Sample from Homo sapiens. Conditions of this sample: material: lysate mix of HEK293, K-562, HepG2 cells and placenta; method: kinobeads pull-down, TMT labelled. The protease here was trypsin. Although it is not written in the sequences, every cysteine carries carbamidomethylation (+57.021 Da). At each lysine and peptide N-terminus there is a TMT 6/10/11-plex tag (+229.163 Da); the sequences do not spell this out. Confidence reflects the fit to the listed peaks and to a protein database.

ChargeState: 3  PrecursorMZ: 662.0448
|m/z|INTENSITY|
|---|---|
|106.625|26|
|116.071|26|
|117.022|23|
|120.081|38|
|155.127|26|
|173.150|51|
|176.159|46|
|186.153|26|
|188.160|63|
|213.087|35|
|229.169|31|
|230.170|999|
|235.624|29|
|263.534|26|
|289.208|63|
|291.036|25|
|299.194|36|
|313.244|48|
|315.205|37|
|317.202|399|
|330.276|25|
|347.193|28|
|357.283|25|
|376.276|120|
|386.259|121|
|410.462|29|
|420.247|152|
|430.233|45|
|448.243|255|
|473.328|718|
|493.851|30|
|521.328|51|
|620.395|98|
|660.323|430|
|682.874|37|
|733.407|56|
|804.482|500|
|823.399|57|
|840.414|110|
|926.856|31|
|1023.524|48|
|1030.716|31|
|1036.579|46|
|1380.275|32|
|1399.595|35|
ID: SMPDYKPSFPK (confidence 99%)
PTMs: only the fixed ones; Molecular formula: C84[13C]12H149N16[15N]3O23S; Calculated monoisotopic mass: 1983.1108 Da; Mass error: +0.9 ppm; Matched intensity: 77%; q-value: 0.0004; Taxon: Homo sapiens; Termini: one end was not made by the enzyme; Order not shown by the fragments: P3-D4, Y5-K6, P7-S8
Ion assignments: 120.08 F immonium; 213.09 internal PD; 230.17 tag ion; 289.21 a1; 317.20 b1; 376.28 y1; 420.25 a2; 430.23 b2-H2O; 448.24 b2; 473.33 y2; 521.33 internal YK; 620.40 y3; 660.32 b4; 682.87 b8++; 733.41 internal PDYK; 804.48 y5